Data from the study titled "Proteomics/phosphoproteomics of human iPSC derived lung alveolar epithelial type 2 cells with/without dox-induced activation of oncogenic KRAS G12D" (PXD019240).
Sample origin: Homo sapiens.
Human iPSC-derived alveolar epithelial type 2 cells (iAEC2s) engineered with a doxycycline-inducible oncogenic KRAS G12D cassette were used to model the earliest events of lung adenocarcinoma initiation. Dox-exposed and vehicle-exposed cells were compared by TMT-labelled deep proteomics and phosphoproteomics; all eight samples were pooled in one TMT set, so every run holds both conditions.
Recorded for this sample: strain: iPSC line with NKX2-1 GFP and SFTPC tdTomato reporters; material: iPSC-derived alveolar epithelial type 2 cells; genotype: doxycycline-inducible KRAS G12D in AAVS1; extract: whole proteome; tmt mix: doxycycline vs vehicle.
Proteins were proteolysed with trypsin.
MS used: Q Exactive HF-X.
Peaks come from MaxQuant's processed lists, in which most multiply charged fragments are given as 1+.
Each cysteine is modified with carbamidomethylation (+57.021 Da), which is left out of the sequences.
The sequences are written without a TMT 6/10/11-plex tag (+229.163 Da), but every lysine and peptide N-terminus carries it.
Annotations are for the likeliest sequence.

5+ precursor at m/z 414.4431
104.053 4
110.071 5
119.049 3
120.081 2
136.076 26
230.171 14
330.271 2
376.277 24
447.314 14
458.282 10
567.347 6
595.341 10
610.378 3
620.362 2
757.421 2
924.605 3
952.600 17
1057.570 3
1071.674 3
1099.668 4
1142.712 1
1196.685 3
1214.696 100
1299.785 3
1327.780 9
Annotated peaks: 104.053 is M immonium; 110.071 is H immonium; 120.081 is F immonium; 136.076 is Y immonium; 230.171 is tag ion; 376.277 is y1; 447.314 is y2; 458.282 is b2; 567.347 is a3; 595.341 is b3; 610.378 is y3; 620.362 is KFD internal; 757.421 is DHKF internal; 924.605 is a4; 952.600 is b4; 1071.674 is a5; 1099.668 is b5; 1196.685 is b6-18; 1214.696 is b6; 1299.785 is a7; 1327.780 is b7
Suggested sequence: LDHKFDLMYAK
Confidence: 99%
Next best: n/a
Calculated monoisotopic mass: 2067.1796 Da
Error: -0.2 ppm
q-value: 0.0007
Stretches of unproven order: L1-D2